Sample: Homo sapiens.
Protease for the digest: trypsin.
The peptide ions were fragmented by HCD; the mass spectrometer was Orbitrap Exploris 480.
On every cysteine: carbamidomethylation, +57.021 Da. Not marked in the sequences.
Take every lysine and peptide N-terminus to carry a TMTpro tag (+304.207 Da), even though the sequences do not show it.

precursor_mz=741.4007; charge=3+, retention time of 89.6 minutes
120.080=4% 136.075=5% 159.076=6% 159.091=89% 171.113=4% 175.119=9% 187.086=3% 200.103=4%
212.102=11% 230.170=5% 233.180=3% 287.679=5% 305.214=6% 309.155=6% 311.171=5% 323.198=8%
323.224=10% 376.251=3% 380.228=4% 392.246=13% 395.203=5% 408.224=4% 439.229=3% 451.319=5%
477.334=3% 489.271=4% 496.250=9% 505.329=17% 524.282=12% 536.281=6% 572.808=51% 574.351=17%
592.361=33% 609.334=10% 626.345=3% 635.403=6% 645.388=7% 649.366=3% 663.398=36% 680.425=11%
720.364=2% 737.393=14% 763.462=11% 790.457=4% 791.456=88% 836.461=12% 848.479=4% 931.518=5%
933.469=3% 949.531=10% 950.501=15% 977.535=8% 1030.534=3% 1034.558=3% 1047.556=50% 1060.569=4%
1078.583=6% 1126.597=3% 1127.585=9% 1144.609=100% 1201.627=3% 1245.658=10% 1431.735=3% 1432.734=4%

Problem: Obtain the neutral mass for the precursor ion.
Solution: 2221.180 Da, from (m/z − 1.00728) × 3.

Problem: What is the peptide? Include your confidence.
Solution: SLSAQWTPPNVQLTGYR
P(correct): 99%
Lower-ranked matches: nothing close

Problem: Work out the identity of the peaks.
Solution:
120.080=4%[?] 136.075=5%[Y immonium] 159.076=6%[internal SA] 159.091=89%[W immonium] 171.113=4%[?] 175.119=9%[y1] 187.086=3%[?] 200.103=4%[internal AQ]
212.102=11%[internal PN] 230.170=5%[?] 233.180=3%[?] 287.679=5%[?] 305.214=6%[cleaved tag] 309.155=6%[internal PPN] 311.171=5%[internal PNV] 323.198=8%[?]
323.224=10%[?] 376.251=3%[?] 380.228=4%[?] 392.246=13%[b1] 395.203=5%[y3] 408.224=4%[internal PPNV] 439.229=3%[internal PNVQ] 451.319=5%[?]
477.334=3%[a2] 489.271=4%[?] 496.250=9%[y4] 505.329=17%[b2] 524.282=12%[y9^2] 536.281=6%[internal PPNVQ] 572.808=51%[y10^2] 574.351=17%[b3-18]
592.361=33%[b3] 609.334=10%[y5] 626.345=3%[?] 635.403=6%[a4] 645.388=7%[b4-18] 649.366=3%[internal PPNVQL] 663.398=36%[b4] 680.425=11%[?]
720.364=2%[y6-17] 737.393=14%[y6] 763.462=11%[a5] 790.457=4%[?] 791.456=88%[b5] 836.461=12%[y7] 848.479=4%[?] 931.518=5%[?]
933.469=3%[y8-17] 949.531=10%[?] 950.501=15%[y8] 977.535=8%[b6] 1030.534=3%[y9-17] 1034.558=3%[?] 1047.556=50%[y9] 1060.569=4%[b7-18]
1078.583=6%[b7] 1126.597=3%[y10-18] 1127.585=9%[y10-17] 1144.609=100%[y10] 1201.627=3%[?] 1245.658=10%[y11] 1431.735=3%[y12] 1432.734=4%[y12+i]

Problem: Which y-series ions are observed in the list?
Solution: y1, y3, y4, y5, y6, y7, y8, y9, y10, y11 and y12.

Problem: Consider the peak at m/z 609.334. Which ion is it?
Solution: That peak, m/z 609.334, is y5: the last 5 residues (LTGYR), charge 1+.